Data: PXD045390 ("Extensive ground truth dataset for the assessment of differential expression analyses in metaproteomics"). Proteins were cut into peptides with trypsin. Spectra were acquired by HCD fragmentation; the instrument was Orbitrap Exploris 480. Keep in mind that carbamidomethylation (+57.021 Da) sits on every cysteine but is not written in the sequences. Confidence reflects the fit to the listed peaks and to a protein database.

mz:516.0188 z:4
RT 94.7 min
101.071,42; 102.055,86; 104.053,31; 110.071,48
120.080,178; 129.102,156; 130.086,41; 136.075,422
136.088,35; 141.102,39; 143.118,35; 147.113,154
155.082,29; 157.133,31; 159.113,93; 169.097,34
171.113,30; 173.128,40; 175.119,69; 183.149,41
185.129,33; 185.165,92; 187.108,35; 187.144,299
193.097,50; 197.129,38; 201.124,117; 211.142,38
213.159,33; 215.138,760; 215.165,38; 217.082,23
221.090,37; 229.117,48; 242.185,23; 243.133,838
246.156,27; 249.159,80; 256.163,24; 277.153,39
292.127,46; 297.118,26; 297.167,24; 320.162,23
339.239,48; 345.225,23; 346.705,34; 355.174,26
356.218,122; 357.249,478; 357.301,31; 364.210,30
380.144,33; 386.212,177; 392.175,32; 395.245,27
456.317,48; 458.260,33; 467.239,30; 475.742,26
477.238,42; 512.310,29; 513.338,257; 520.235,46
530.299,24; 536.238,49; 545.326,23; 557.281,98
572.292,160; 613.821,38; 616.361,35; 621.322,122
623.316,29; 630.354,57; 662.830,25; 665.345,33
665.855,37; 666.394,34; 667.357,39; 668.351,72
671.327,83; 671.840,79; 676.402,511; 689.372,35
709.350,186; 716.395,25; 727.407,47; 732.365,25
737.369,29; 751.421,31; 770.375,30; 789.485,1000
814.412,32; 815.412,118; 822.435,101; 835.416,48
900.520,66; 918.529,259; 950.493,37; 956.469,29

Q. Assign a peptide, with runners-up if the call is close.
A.
1. LKTDYVDLYQIHWPNR [99%]

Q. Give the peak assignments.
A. 101.071 is imm Q, 110.071 is imm H, 136.075 is imm Y, 175.119 is y1, 242.185 is b2, 355.174 is y5^2+, 386.212 is y3, 458.260 is b4, 467.239 is y7-17^2+, 557.281 is y8^2+, 572.292 is y4, 613.821 is y9^2+, 621.322 is b5, 709.350 is y5, 822.435 is y6, 835.416 is b7, 950.493 is y7
Further peaks fit a co-eluting peptide: LELYGVPLK/2 at m/z 516.31, with 147.113 is y1, 243.133 is b2, 356.218 is b3, 357.249 is y3, 456.317 is y4, 513.338 is y5, 676.402 is y6, 789.485 is y7, 918.529 is y8